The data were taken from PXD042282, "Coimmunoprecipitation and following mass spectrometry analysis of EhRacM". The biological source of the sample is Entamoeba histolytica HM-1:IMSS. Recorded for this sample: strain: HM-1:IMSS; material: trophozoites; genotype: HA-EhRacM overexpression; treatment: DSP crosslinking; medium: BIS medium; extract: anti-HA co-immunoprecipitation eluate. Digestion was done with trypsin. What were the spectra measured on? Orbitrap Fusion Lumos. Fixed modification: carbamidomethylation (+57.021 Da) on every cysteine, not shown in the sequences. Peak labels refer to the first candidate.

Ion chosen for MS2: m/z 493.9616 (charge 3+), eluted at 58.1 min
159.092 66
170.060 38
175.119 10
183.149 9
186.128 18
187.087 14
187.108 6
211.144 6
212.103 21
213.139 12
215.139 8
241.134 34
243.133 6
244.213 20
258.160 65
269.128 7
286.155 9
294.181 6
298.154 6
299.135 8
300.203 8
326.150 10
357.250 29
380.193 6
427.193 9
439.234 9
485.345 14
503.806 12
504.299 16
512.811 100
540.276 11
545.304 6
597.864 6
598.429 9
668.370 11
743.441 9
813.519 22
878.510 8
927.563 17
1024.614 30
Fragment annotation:
357.25	y3
485.35	y4
598.43	y5
813.52	y7
927.56	y8
1024.61	y9
512.81	y9^2
597.86	y11^2
286.16	b2
503.81	y9-18^2
504.30	y9-17^2
258.16	a2
183.15	int(LP-28)
211.14	int(LP)
212.10	int(PN)
299.14	int(PNS)
427.19	int(PNSQ)
540.28	int(PNSQI)
668.37	int(PNSQIK)
159.09	Imm-W
Top candidate: WVGLPNSQIKPIK, probability 99%
Formula: C70H114N18O17
Monoisotopic mass: 1478.8609 Da
Explained intensity: 66%
Cleavages seen: 7 of 12
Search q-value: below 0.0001
Taxon: Entamoeba histolytica
Precursor neutral mass: 1478.863 Da